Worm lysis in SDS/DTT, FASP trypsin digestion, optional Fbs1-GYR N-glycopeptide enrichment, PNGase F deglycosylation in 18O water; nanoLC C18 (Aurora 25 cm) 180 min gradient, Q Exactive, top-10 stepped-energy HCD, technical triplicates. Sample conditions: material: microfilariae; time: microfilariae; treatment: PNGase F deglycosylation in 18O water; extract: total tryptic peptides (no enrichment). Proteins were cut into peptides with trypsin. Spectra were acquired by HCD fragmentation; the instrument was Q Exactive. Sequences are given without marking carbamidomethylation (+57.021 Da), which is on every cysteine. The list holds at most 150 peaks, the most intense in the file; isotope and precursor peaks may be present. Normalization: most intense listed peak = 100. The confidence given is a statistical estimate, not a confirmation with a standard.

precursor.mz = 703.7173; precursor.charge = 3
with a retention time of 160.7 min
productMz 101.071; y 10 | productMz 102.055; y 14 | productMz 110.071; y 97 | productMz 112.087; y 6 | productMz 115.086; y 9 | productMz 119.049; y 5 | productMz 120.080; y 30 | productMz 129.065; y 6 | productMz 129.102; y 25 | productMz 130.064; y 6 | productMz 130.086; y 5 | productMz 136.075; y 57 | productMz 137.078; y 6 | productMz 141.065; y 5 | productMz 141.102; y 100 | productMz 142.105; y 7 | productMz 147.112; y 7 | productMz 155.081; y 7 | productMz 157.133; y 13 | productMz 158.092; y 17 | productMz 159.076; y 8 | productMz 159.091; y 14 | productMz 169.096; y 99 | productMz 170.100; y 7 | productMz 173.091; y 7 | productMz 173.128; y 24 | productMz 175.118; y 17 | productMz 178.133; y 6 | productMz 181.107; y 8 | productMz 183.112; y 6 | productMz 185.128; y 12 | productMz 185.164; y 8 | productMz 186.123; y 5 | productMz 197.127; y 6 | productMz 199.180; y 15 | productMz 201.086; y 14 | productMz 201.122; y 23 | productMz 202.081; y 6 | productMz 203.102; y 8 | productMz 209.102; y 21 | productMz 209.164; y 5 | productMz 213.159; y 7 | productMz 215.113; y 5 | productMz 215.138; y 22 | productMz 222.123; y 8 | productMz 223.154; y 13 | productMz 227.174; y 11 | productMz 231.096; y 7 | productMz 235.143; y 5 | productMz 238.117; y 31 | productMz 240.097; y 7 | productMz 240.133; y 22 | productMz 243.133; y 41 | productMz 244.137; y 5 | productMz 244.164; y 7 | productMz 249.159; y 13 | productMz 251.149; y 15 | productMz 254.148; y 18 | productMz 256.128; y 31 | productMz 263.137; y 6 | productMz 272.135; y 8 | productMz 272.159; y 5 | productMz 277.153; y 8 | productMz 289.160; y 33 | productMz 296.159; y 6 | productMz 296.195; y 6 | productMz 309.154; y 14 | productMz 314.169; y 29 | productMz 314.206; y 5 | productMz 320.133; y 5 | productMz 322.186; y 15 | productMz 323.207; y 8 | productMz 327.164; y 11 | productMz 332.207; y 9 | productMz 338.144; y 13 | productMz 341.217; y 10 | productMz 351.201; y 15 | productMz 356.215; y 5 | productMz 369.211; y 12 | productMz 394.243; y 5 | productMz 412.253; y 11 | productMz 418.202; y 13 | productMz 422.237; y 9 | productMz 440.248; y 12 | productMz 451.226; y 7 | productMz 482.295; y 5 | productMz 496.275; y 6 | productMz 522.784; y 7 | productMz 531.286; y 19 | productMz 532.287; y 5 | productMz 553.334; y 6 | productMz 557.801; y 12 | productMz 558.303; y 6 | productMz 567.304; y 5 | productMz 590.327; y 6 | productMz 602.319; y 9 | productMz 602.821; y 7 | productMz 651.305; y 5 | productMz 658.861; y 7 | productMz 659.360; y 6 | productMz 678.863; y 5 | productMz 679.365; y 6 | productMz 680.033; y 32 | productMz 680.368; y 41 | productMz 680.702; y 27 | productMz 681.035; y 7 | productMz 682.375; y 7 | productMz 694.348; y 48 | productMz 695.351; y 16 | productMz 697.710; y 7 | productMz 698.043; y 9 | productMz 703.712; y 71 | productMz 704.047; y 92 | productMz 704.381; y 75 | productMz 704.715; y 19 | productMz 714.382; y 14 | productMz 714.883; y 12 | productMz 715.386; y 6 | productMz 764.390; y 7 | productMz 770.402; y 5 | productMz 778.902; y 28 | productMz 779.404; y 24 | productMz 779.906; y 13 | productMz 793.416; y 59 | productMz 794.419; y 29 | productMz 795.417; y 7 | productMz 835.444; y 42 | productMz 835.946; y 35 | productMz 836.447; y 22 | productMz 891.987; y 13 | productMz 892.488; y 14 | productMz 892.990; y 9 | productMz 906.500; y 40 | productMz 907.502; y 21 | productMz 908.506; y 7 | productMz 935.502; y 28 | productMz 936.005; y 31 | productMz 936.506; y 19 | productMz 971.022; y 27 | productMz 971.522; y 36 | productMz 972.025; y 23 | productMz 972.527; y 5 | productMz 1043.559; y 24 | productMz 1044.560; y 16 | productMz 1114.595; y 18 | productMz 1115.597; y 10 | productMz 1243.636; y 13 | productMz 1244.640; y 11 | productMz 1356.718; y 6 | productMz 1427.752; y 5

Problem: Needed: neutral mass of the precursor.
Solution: 2108.130 Da, calculated as (m/z − 1.00728) × 3.

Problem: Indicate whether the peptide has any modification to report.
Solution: None.

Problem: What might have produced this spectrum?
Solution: APASLLEALEAHLVYLEGGR (secure, 99%)

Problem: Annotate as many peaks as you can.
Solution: 141.10 [a2], 169.10 [b2], 110.07 [imm(H)], 704.05 [precursor³⁺ isotope], 704.38 [precursor³⁺ 2nd isotope], 703.71 [precursor³⁺], 793.42 [y7], 136.08 [imm(Y)], 694.35 [y6], 835.44 [y15²⁺], 680.37 [y19³⁺ isotope], 243.13 [LE internal], 906.50 [y8], 971.52 [y18²⁺ isotope], 835.95 [y15²⁺ isotope], 289.16 [y3], 680.03 [y19³⁺], 256.13 [PAS internal], 936.01 [y17²⁺ isotope], 238.12 [PAS-H2O internal], 794.42 [y7 isotope], 314.17 [LEA internal], 935.50 [y17²⁺], 778.90 [y14²⁺], 971.02 [y18²⁺], 680.70 [y19³⁺ 2nd isotope], 779.40 [y14²⁺ isotope], 1043.56 [y9], 173.13 [SL-CO internal], 972.03 [y18²⁺ 2nd isotope], 201.12 [SL internal], 836.45 [y15²⁺ 2nd isotope], 215.14 [LE-CO internal], 240.13 [b3], 209.10 [AH internal], 907.50 [y8 isotope], 936.51 [y17²⁺ 2nd isotope], 531.29 [y5], 704.72 [precursor³⁺ 3rd isotope], 254.15 [ASL-H2O internal], 1114.60 [y10], 158.09 [y1-NH3], 175.12 [y1], 1044.56 [y9 isotope], 695.35 [y6 isotope], 199.18 [LL-CO internal], 251.15 [HL internal], 322.19 [AHL internal], 201.09 [EA internal], 714.38 [y13²⁺], 102.06 [imm(E)], 309.15 [b4-H2O], 892.49 [y16²⁺ isotope], 1243.64 [y11], 779.91 [y14²⁺ 2nd isotope], 338.14 [EAH internal], 418.20 [y4], 223.15 [HL-CO internal], 891.99 [y16²⁺], 157.13 [AL-CO internal], 249.16 [YL-CO internal], 714.88 [y13²⁺ isotope], 185.13 [AL internal], 557.80 [y10²⁺], 369.21 [PASL internal], 440.25 [b5], 412.25 [a5], 327.16 [b4], 227.17 [LL internal], 1244.64 [y11 isotope], 1115.60 [y10 isotope], 602.32 [b12²⁺], 892.99 [y16²⁺ 2nd isotope], 422.24 [b5-H2O], 698.04 [precursor-H2O³⁺ isotope], 222.12 [b3-H2O], 159.08 [AS internal], 181.11 [AH-CO internal], 272.14 [y3-NH3], 185.16 [LV-CO internal], 277.15 [YL internal], 795.42 [y7 2nd isotope], 908.51 [y8 2nd isotope], 170.10 [b2 isotope], 602.82 [b12²⁺ isotope], 451.23 [LEAH internal], 213.16 [LV internal], 681.04 [y19³⁺ 3rd isotope], 173.09 [EA-CO internal], 682.38 [b7], 142.11 [a2 isotope], 658.86 [b13²⁺], 697.71 [precursor-H2O³⁺], 137.08 [imm(Y) isotope], 679.37 [y12²⁺ isotope], 112.09 [imm(R-NH3)], 183.11 [SL-H2O internal], 715.39 [y13²⁺ 2nd isotope], 553.33 [b6], 1356.72 [y12], 296.20 [SLL-H2O internal], 263.14 [VY internal], 558.30 [y10²⁺ isotope], 659.36 [b13²⁺ isotope], 296.16 [LEA-H2O internal], 482.30 [PASLL internal], 532.29 [y5 isotope], 972.53 [y18²⁺ 3rd isotope], 272.16 [ASL internal], 320.13 [EAH-H2O internal], 235.14 [VY-CO internal], 314.21 [SLL internal], 678.86 [y12²⁺], 1427.75 [y13], 244.14 [LE internal isotope], 356.22 [LLE internal], 215.11 [y2-NH3], 141.07 [AS-H2O internal]